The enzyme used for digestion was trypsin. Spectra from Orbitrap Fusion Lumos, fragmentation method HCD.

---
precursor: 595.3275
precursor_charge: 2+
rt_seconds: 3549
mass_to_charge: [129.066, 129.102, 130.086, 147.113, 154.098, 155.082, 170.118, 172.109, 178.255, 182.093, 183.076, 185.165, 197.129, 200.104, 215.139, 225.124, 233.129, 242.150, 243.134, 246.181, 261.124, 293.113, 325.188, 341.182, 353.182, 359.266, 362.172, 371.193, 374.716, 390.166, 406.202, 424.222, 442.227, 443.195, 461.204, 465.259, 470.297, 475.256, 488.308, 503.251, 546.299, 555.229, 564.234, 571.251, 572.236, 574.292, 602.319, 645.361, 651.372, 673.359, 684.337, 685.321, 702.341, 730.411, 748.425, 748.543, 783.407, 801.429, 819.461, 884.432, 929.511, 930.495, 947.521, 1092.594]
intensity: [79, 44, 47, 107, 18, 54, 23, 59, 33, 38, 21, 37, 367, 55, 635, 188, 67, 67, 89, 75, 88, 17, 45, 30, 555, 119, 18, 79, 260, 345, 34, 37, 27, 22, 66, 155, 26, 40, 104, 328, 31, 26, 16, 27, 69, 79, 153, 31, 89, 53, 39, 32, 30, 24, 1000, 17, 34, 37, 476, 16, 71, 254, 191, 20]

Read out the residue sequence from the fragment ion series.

The precursor m/z of 595.3275 at charge 2+ translates to a neutral mass of 1188.640 Da.

The y ions, taken from the C-terminus, build up from water plus a proton (19.018):
y1 147.113: +128.095 = K
y2 246.181: +99.068 = V
y3 359.266: +113.085 = L/I
y4 488.308: +129.042 = E
y5 651.372: +163.064 = Y
y6 748.425: +97.053 = P
y7 819.461: +71.036 = A
y8 947.521: +128.060 = Q
Step from the last y ion to MH+: 242.13 = possibly E + L/I, or K + N

For the b series, read from the N-terminus and start from a proton (1.007):
b2 243.134: +242.127 = possibly E + L/I, or K + N
b3 371.193: +128.059 = Q
b4 442.227: +71.034 = A
b6 702.341: +260.114 = possibly L/I + M(+15.99), or P + Y

Together the steps give [242.127]QAPYELVK, with each open stretch written as its mass. Any L could be I.

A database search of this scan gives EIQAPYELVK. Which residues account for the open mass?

242.127 = EI (calculated 242.127)
Its calculated mass is 1188.639 Da, and the precursor gives 1188.640.

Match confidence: confident, 99%
Labelled peaks:
mz,ion
129.10,y1-H2O
130.09,y1-NH3
147.11,y1
172.11,int. QA-CO
200.10,int. QA
215.14,a2
225.12,b2-H2O
233.13,int. PY-CO
242.15,int. IQ
243.13,b2
246.18,y2
261.12,int. PY
293.11,int. YE
353.18,b3-H2O
359.27,y3
371.19,b3
374.72,y6++
390.17,int. PYE
424.22,b4-H2O
442.23,b4
461.20,int. APYE
465.26,y8-H2O++
470.30,y4-H2O
488.31,y4
503.25,int. PYEL
602.32,int. PYELV
651.37,y5
684.34,b6-H2O
685.32,b6-NH3
702.34,b6
730.41,y6-H2O
748.43,y6
819.46,y7
929.51,y8-H2O
930.50,y8-NH3
947.52,y8